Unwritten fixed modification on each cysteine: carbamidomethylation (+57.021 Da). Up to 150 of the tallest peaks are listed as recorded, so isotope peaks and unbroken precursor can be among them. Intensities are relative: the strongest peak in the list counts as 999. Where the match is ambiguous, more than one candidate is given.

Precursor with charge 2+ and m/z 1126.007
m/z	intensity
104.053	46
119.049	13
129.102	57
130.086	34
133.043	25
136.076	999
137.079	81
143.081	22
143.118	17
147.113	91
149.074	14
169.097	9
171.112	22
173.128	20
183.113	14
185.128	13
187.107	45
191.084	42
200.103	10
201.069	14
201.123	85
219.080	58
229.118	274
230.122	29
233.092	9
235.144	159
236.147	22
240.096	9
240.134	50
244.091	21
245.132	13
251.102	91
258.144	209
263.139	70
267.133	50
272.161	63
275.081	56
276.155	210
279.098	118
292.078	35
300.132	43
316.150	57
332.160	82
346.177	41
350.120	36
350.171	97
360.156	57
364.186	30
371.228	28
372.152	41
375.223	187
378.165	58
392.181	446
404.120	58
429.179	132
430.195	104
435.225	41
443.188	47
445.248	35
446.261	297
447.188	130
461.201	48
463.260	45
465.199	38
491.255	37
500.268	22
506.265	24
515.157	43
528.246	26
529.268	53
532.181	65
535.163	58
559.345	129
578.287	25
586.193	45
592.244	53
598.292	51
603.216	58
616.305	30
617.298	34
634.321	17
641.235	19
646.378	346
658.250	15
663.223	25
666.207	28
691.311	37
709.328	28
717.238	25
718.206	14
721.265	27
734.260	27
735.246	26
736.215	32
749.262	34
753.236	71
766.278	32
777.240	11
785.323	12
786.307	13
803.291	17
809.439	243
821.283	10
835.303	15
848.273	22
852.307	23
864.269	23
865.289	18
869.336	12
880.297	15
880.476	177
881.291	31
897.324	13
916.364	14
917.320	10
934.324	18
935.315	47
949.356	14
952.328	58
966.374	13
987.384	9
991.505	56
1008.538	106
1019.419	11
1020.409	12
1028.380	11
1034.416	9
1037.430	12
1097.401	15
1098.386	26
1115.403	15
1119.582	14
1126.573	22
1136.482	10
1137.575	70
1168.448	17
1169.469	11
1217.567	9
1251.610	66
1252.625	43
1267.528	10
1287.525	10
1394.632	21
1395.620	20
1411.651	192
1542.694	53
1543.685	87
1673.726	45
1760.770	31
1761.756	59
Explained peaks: 147.113 = y1 +K | 276.155 = y2 +E | 375.223 = y3 +V | 446.261 = y4 +A | 559.345 = y5 +L | 646.378 = y6 +S | 809.439 = y7 +Y | 880.476 = y8 +A | 1008.538 = y9 +Q | 1137.575 = y10 +E | 1251.610 = y11 +N | 1411.651 = y12 +C | 1542.694 = y13 +M | 1673.726 = y14 +M | 1760.770 = y15 +S | 229.118 = b2 +LD | 392.181 = b3 +Y | 491.255 = b4 +V | 578.287 = b5 +S | 709.328 = b6 +M | 129.102 = y1-H2O | 130.086 = y1-NH3 | 258.144 = y2-H2O | 991.505 = y9-NH3 | 1394.632 = y12-NH3 | 691.311 = b6-H2O | 1097.401 = b9-NH3 | 201.123 = a2 | 364.186 = a3 | 143.118 = internal AV-CO | 169.097 = internal VS-H2O | 171.112 = internal AV | 185.128 = internal LA | 187.107 = internal VS | 191.084 = internal SM-CO | 200.103 = internal QA | 201.069 = internal SM-H2O | 219.080 = internal SM | 233.092 = internal YS-H2O | 235.144 = internal YV-CO | 244.091 = internal NE | 251.102 = internal YS | 263.139 = internal YV | 272.161 = internal SLA | 275.081 = internal CN | 279.098 = internal DY | 292.078 = internal MC | 332.160 = internal YVS-H2O | 350.120 = internal SMM | 350.171 = internal YVS | 371.228 = internal SLAV | 372.152 = internal NEQ | 378.165 = internal DYV | 404.120 = internal CNE | 435.225 = internal AYSL | 443.188 = internal NEQA | 465.199 = internal DYVS | 532.181 = internal CNEQ | 535.163 = internal MCNE | 104.053 = Imm-M | 133.043 = Imm-C(cam) | 136.076 = Imm-Y | 137.079 = Imm-Y isotope | 230.122 = b2 isotope | 236.147 = internal YV-CO isotope | 1543.685 = y13 isotope
Leading candidate: LDYVSMMCNEQAYSLAVEK 0.99
PTMs: only the fixed ones; Chemical formula: C96H151N23O33S3; Explained intensity: 72%; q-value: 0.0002; Observed mass: 2249.999 Da; Residues whose order the peaks leave open: L1-D2

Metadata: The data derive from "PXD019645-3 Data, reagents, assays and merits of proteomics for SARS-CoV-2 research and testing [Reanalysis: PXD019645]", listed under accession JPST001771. The sample: material: cells. enzyme=trypsin. What were the spectra measured on? Orbitrap Fusion Lumos.